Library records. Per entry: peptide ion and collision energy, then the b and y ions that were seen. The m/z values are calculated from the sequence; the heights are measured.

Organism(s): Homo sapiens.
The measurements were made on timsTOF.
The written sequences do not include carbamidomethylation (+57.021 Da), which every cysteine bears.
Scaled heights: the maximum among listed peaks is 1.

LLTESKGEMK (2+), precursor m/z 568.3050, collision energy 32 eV
227.175   0.41 b2;
328.223   0.99 b3;
407.196   0.49 y3;
679.344   0.73 y6;
808.387   0.68 y7;
909.435   1.00 y8;
1022.519   0.38 y9

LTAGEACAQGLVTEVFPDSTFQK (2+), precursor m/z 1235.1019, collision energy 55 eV
422.240   1.00 y3;
472.240   0.78 b5;
543.277   0.75 b6;
610.320   0.71 y5;
703.308   0.36 b7;
774.345   0.37 b8;
822.399   0.93 y7;
959.425   0.81 b10;
969.468   0.66 y8;
1068.536   0.09 y9;
1072.509   0.90 b11;
1171.578   0.50 b12;
1272.625   0.09 b13;
1298.626   0.35 y11;
1510.779   0.54 y13

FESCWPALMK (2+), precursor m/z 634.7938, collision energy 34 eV
364.150   0.44 b3;
391.237   0.55 y3;
462.274   0.62 y4;
524.181   0.55 b4;
559.327   1.00 y5;
745.407   0.47 y6;
905.437   0.72 y7;
992.469   0.48 y8

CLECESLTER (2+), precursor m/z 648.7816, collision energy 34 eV
274.122   0.93 b2;
304.162   0.72 y2;
403.165   1.00 b3;
405.209   0.70 y3;
518.293   0.59 y4;
563.195   0.71 b4;
605.325   0.20 y5;
734.368   0.44 y6;
894.399   0.71 y7;
1023.441   0.81 y8